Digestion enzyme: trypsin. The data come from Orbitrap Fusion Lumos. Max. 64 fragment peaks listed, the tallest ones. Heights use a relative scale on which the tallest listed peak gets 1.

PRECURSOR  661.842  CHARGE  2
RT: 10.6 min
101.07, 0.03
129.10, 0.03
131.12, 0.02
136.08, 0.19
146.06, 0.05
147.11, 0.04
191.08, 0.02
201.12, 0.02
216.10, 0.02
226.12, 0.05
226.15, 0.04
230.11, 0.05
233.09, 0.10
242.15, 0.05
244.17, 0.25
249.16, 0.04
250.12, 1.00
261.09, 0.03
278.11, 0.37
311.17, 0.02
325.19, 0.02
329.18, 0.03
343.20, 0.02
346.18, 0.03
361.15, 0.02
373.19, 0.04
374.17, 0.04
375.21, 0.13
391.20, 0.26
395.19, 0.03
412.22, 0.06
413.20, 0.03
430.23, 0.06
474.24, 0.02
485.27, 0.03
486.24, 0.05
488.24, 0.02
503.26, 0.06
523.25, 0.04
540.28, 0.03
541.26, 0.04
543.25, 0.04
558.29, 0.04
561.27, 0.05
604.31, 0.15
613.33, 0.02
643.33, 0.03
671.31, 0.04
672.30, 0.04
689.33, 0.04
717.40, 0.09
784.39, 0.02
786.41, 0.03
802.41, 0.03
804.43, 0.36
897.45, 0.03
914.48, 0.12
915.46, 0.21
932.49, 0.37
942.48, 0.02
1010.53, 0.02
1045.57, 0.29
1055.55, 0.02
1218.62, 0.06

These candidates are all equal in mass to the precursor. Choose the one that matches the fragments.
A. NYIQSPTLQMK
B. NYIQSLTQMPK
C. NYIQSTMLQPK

NYIQSLTQMPK, choice B.

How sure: 0.99
Identified fragments: [(101.07, "immonium Q"), (129.10, "y1-H2O"), (136.08, "immonium Y"), (147.11, "y1"), (201.12, "internal-SL"), (216.10, "internal-QS"), (226.15, "y2-H2O"), (230.11, "internal-TQ"), (242.15, "internal-IQ"), (244.17, "y2"), (250.12, "a2"), (261.09, "b2-NH3"), (278.11, "b2"), (311.17, "internal-IQS-H2O"), (325.19, "internal-LTQ-H2O"), (329.18, "internal-IQS"), (343.20, "internal-LTQ"), (361.15, "internal-TQM"), (373.19, "b3-H2O"), (374.17, "b3-NH3"), (375.21, "y3"), (391.20, "b3"), (430.23, "internal-QSLT"), (474.24, "internal-LTQM"), (486.24, "y4-NH3"), (503.26, "y4"), (604.31, "y5"), (717.40, "y6"), (802.41, "b7-H2O"), (804.43, "y7"), (914.48, "y8-H2O"), (915.46, "y8-NH3"), (932.49, "y8"), (1045.57, "y9")]